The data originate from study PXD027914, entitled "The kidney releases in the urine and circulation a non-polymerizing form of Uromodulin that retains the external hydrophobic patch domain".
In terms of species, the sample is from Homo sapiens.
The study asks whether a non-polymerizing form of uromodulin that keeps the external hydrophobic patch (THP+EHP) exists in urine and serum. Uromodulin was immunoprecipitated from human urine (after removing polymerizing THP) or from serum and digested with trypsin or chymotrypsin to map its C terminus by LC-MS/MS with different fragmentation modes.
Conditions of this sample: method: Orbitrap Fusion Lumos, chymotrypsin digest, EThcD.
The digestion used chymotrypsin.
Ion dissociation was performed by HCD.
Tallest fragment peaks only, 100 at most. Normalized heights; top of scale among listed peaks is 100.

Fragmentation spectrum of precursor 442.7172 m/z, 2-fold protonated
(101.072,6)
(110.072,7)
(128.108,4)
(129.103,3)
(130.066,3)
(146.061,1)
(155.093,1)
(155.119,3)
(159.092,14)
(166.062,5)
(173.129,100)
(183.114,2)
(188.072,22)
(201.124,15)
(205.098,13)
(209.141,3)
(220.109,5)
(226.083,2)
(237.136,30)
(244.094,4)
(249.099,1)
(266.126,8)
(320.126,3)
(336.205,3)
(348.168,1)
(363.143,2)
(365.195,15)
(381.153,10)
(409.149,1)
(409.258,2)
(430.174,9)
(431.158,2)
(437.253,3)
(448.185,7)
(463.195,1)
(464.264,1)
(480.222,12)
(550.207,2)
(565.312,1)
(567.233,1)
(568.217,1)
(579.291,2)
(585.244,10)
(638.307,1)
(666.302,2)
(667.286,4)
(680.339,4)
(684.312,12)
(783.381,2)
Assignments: {"205.098": "y1", "320.126": "y2", "448.185": "y3", "585.244": "y4", "684.312": "y5", "783.381": "y6", "201.124": "b2", "437.253": "b4", "565.312": "b5", "680.339": "b6", "430.174": "y3-H2O", "431.158": "y3-NH3", "567.233": "y4-H2O", "568.217": "y4-NH3", "666.302": "y5-H2O", "667.286": "y5-NH3", "183.114": "b2-H2O", "173.129": "a2", "409.258": "a4", "209.141": "VH-CO internal", "237.136": "VH internal", "244.094": "QD internal", "266.126": "HQ internal", "336.205": "VVH internal", "365.195": "VHQ internal", "381.153": "HQD internal", "464.264": "VVHQ internal", "480.222": "VHQD internal", "101.072": "imm(Q)", "110.072": "imm(H)", "159.092": "imm(W)"}
Call: TVVHQDW
Assignment confidence: very strong
Next best: none close
Modified residues: none
Monoisotopic mass: 883.4188 Da
Error: +1.2 ppm
Intensity explained: 83%
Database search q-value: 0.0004
Source protein: Immunoglobulin heavy constant gamma 2 (IGHG2, P01859)
Residues: 186-192
Species: Homo sapiens
Measured neutral mass: 883.420 Da